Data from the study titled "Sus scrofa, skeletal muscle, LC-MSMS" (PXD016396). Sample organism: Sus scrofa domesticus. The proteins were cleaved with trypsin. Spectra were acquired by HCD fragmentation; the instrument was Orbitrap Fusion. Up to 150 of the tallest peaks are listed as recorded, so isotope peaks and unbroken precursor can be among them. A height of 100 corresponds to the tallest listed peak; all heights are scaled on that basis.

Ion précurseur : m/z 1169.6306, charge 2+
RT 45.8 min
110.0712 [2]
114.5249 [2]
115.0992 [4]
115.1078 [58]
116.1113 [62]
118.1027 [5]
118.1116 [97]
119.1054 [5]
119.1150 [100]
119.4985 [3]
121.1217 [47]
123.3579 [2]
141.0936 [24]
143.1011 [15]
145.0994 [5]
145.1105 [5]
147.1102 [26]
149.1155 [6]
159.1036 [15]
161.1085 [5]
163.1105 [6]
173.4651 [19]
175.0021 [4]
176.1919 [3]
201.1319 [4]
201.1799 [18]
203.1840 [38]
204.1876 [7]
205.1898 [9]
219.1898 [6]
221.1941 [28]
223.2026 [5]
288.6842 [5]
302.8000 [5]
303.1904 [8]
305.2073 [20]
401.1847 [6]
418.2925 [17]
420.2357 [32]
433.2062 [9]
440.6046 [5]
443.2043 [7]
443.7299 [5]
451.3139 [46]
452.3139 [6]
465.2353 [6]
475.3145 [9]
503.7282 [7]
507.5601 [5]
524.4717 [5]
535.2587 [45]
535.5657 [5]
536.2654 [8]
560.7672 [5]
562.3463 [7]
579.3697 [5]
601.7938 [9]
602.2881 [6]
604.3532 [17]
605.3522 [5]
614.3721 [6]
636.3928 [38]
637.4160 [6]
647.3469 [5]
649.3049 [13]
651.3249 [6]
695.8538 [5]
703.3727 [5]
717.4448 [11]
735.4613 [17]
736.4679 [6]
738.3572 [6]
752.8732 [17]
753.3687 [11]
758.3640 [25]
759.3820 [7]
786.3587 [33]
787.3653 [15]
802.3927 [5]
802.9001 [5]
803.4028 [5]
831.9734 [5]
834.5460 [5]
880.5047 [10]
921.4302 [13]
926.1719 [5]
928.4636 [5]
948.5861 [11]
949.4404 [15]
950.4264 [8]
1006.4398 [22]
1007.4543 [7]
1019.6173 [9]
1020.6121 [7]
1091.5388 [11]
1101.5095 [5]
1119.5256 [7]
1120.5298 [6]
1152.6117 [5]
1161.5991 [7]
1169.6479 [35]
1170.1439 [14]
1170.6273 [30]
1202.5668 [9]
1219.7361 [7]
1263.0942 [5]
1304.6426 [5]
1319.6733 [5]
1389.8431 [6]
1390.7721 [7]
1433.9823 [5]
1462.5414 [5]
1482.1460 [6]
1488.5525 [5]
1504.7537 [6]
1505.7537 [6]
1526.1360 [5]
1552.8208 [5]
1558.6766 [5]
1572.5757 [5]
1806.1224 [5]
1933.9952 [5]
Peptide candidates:
- [+304.2054]-DDGGHYGITVANVVGQK[+304.2054] 99%
Modified residues: an iTRAQ 8-plex tag on the N-terminus and an iTRAQ 8-plex tag on K17; Molecular formula: C88[13C]14H164N28[15N]2O32; Monoisotopic mass: 2337.2538 Da; Precursor error: -3.1 ppm; Bonds covered: 14 of 16; Measured neutral mass: 2337.247 Da
Labelled peaks: y1 +K[+304.2054] = 451.3139; y2 +Q = 579.3697; y3 +G = 636.3928; y4 +V = 735.4613; y5 +V = 834.5460; y6 +N = 948.5861; y7 +A = 1019.6173; y9 +TV = 1219.7361; y11 +GI = 1389.8431; b1 +[+304.2054]-D = 420.2357; b2 +D = 535.2587; b4 +GG = 649.3049; b5 +H = 786.3587; b6 +Y = 949.4404; b7 +G = 1006.4398; b8 +I = 1119.5256; b10 +TV = 1319.6733; b11²⁺ +A = 695.8538; b12 +N = 1504.7537; b12²⁺ = 752.8732; b13²⁺ +V = 802.3927; y2-NH3 = 562.3463; b8-H2O = 1101.5095; b9-H2O = 1202.5668; b9-H2O²⁺ = 601.7938; b10-H2O²⁺ = 651.3249; a5 = 758.3640; a6 = 921.4302; a8 = 1091.5388; immonium H = 110.0712; reporter = 115.1078; reporter = 116.1113; reporter = 118.1027; reporter = 118.1116; reporter = 119.1054; reporter = 119.1150; reporter = 121.1217; y1+i = 452.3139; b2+i = 536.2654; y4+i = 736.4679; b12²⁺+i = 753.3687; b5+i = 787.3653; b13²⁺+i = 802.9001; b13²⁺+2i = 803.4028; y7+i = 1020.6121; b8+i = 1120.5298; b12+i = 1505.7537